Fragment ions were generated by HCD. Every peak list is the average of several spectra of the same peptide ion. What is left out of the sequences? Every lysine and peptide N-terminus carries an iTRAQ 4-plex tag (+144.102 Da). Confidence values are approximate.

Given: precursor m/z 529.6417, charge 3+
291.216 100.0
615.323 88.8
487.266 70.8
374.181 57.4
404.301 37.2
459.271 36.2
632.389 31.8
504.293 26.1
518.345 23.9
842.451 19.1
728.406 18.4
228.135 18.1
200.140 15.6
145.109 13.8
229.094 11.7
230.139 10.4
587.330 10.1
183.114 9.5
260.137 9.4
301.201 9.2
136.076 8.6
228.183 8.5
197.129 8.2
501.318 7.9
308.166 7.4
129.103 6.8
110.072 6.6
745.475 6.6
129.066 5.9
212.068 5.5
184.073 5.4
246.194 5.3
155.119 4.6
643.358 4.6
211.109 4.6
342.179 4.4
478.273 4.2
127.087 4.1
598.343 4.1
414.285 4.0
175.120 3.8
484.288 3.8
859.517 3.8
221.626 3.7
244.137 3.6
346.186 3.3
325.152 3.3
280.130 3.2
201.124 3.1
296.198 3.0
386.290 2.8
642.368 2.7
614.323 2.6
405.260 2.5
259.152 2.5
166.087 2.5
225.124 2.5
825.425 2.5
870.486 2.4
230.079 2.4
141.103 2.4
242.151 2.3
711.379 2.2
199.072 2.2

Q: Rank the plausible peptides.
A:
  DNIQININNIK	0.99

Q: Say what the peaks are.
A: whole tag = 145.11, int. NI-CO = 200.14, int. NI = 228.14, int. NN = 229.09, int. IQ = 242.15, b1 = 260.14, y1 = 291.22, int. NIN = 342.18, a2 = 346.19, b2 = 374.18, y2-H2O = 386.29, y2 = 404.30, a3 = 459.27, b3 = 487.27, y3-NH3 = 501.32, y3 = 518.35, a4 = 587.33, b4 = 615.32, y4 = 632.39, b5-NH3 = 711.38, b5 = 728.41, y5 = 745.48, b6-NH3 = 825.43, b6 = 842.45, y6 = 859.52